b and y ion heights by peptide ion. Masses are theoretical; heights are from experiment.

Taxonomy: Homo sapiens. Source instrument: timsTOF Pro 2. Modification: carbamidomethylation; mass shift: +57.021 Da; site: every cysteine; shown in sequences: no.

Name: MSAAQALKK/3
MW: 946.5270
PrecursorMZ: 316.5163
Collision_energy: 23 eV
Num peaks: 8
275.208 46 y2
329.716 73 y6++
388.292 56 y3
401.218 79 b8++
459.329 49 y4
587.388 46 y5
658.425 100 y6
729.462 51 y7

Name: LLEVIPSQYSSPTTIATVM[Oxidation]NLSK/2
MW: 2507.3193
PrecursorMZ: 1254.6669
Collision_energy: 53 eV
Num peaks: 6
455.286 75 b4
568.370 100 b5
608.307 88 y5
808.423 63 y7
1043.577 61 b9
1217.641 67 b11

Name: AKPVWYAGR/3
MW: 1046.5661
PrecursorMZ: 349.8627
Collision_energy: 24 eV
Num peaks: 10
297.192 8 b3
303.178 53 y3
396.261 13 b4
424.724 12 y7++
466.241 100 y4
582.340 11 b5
652.320 32 y5
745.403 9 b6
751.389 12 y6
848.441 5 y7

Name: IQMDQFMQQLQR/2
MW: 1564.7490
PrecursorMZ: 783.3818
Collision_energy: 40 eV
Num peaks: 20
242.150 25 b2
303.178 21 y2
373.190 34 b3
416.262 20 y3
488.217 16 b4
544.320 46 y4
616.276 39 b5
672.379 59 y5
763.344 35 b6
803.419 100 y6
894.385 16 b7
950.488 61 y7
1022.443 15 b8
1078.546 38 y8
1150.502 8 b9
1193.573 54 y9
1263.586 24 b10
1324.614 19 y10
1391.645 20 b11
1452.672 20 y11

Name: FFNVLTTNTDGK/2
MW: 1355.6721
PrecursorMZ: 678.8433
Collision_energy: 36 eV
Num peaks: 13
319.161 4 y3
409.187 57 b3
420.209 39 y4
508.255 24 b4
534.252 33 y5
621.340 13 b5
635.299 50 y6
722.387 17 b6
736.347 36 y7
849.431 100 y8
948.500 24 y9
1062.543 46 y10
1209.611 12 y11

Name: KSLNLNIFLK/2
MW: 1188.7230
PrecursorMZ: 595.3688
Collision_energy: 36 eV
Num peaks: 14
329.218 38 b3
407.265 54 y3
443.261 36 b4
520.349 62 y4
556.345 72 b5
634.392 85 y5
670.388 100 b6
747.476 38 y6
783.472 96 b7
861.519 68 y7
930.541 76 b8
974.603 39 y8
1043.625 14 b9
1061.635 46 y9

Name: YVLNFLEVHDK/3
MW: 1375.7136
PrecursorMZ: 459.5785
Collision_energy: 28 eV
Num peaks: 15
262.140 29 y2
263.139 33 b2
370.701 43 y6++
376.223 29 b3
399.199 48 y3
490.266 59 b4
498.267 41 y4
557.798 49 y9++
615.811 26 b10++
627.310 100 y5
637.334 36 b5
740.394 32 y6
887.462 17 y7
1001.505 47 y8
1114.589 19 y9

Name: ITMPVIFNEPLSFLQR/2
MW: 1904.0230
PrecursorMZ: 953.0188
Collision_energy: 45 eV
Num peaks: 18
346.180 100 b3
416.262 30 y3
443.232 12 b4
542.301 68 b5
650.362 42 y5
655.385 26 b6
763.446 42 y6
802.453 37 b7
860.499 67 y7
916.496 57 b8
989.541 21 y8
1045.539 51 b9
1103.584 41 y9
1250.653 41 y10
1363.737 43 y11
1462.805 40 y12
1559.858 17 y13
1602.860 6 b14

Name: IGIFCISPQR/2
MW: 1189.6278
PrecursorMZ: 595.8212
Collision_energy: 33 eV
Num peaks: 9
400.230 100 y3
487.262 51 y4
591.296 74 b5
600.346 74 y5
760.377 80 y6
791.412 72 b7
907.445 94 y7
1020.530 88 y8
1077.551 51 y9

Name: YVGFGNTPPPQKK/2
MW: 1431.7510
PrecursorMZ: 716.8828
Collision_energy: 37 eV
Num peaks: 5
694.425 96 y6
739.341 58 b7
795.472 84 y7
909.515 52 y8
966.537 100 y9

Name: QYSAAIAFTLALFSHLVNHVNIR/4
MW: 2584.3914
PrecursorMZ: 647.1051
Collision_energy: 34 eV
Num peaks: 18
402.246 24 y3
450.198 46 b4
551.317 47 y9++
634.320 88 b6
638.373 41 y5
668.368 47 y11++
705.357 28 b7
724.910 47 y12++
752.416 51 y6
760.428 47 y13++
816.970 50 y14++
852.425 17 b8
867.494 100 y15++
941.028 47 y16++
964.569 40 y8
976.547 94 y17++
1066.557 52 b10
1335.728 17 y11